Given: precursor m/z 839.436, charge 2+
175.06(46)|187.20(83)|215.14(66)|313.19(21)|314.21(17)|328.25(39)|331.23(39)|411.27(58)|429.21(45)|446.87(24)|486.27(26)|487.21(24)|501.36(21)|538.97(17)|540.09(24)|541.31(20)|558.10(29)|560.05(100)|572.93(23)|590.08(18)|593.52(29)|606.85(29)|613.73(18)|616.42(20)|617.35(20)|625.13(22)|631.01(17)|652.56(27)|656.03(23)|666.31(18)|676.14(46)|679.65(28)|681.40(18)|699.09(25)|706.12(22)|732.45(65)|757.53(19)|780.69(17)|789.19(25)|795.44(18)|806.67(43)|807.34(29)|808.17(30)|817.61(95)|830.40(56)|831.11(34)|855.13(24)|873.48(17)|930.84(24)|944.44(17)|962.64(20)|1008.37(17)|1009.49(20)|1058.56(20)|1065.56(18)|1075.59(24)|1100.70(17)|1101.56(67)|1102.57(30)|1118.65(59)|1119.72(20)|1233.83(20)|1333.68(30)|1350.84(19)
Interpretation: TILTMPETMSIERR
Conf.: 99%
Calculated monoisotopic mass: 1676.8590 Da
Explained intensity: 42%
From protein: Cysteine synthase (Ccel_3186, B8I0F0)
Protein positions: 93-106
Protein's organism: Ruminiclostridium cellulolyticum
Measured neutral mass: 1676.857 Da
Fragment ions: [(175.06, "y1"), (187.20, "a2"), (215.14, "b2"), (313.19, "y2-H2O"), (328.25, "b3"), (331.23, "y2"), (411.27, "b4-H2O"), (429.21, "b4"), (446.87, "y7++"), (560.05, "y9++ or b5"), (676.14, "y11++"), (732.45, "y12++"), (789.19, "y13++"), (830.40, "precursor-H2O++"), (1118.65, "y9"), (1119.72, "y9 M+1"), (1333.68, "y11-NH3"), (1350.84, "y11")]

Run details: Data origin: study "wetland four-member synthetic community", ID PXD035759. Experimental condition: organism: Ruminiclostridium cellulolyticum + Desulfovibrio vulgaris + Methanospirillum hungatei + Methanosaeta concilii; strain: H10 + Hildenborough + JF-1 + GP6; material: cells (quad-culture cell pellet); medium: modified VM medium with 10 g/L cellulose. The peptides result from digestion with trypsin. MS/MS on LTQ Orbitrap Elite, fragmentation by HCD. The fragment scans are low resolution (about ±0.5 m/z).